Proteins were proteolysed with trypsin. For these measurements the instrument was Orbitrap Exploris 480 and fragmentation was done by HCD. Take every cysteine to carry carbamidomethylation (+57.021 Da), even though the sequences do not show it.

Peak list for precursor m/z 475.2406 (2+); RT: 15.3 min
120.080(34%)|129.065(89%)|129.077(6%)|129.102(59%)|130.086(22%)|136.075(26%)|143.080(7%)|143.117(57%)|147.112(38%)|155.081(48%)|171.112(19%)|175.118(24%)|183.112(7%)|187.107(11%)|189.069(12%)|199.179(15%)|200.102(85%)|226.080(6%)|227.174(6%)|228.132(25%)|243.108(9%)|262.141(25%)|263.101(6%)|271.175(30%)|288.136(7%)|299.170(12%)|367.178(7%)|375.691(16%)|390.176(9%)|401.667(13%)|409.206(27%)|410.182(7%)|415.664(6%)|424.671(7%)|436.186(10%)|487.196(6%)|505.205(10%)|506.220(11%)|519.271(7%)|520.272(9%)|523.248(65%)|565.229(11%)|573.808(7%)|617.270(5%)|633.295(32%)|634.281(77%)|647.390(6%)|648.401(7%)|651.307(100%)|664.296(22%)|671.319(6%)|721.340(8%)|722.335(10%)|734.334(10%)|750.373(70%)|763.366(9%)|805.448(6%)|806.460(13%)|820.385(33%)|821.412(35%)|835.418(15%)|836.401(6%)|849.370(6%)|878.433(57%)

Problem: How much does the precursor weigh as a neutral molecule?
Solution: That works out to 948.467 Da: (m/z − 1.00728) × 2.

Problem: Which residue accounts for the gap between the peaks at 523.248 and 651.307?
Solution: Between the peaks lies a gap of 128.059, matching glutamine (Q), for which the residue mass is 128.059.

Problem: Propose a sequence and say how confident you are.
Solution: AGAVQNFDK 99%

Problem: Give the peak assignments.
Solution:
ion	m/z
y1 +K	147.11
y2 +D	262.14
y3 +F	409.21
y4 +N	523.25
y5 +Q	651.31
y6 +V	750.37
y6^2+	375.69
y7 +A	821.41
y8 +G	878.43
b2 +AG	129.07
b3 +A	200.10
b4 +V	299.17
y1-H2O	129.10
y1-NH3	130.09
y4-NH3	506.22
y5-H2O	633.30
y5-NH3	634.28
y6-NH3^2+	367.18
a4	271.18
AV-CO internal	143.12
AV internal	171.11
VQ internal	228.13
QN internal	243.11
FD internal	263.10
QNF internal	390.18
QNFD internal	505.21
immonium F	120.08

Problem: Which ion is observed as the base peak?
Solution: At m/z 651.307 the ion is y5, which denotes the last 5 residues (QNFDK), charge 1+.